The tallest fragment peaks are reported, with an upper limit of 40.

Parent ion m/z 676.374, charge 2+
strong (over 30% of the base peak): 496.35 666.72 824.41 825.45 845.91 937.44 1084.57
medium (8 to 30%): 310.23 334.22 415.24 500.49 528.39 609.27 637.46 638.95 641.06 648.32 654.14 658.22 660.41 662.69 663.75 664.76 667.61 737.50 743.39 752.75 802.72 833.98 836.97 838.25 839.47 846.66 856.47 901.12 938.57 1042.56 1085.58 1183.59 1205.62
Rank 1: APVFISQLWYK 99%
Modifications: none | Monoisotopic mass: 1350.7336 Da | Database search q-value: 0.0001 | Observed mass: 1350.733 Da | Residues whose order the peaks leave open: none
Ion assignments: y2 = 310.23, b4 = 415.24, y3 = 496.35, b5 = 528.39, y4 = 609.27, y10(2+) = 641.06, y5 = 737.50, b7 = 743.39, y6 = 824.41, y6 M+1 = 825.45, b8-17 = 839.47, b8 = 856.47, y7 = 937.44, y7 M+1 = 938.57, b9 = 1042.56, y8 = 1084.57, y8 M+1 = 1085.58, y9 = 1183.59, b10 = 1205.62

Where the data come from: Organisms in this study: Bathymodiolus thermophilus and Bathymodiolus azoricus. Sample details: material: gill tissue. Digested with trypsin. MS2 resolution: low (0.5 m/z tolerance).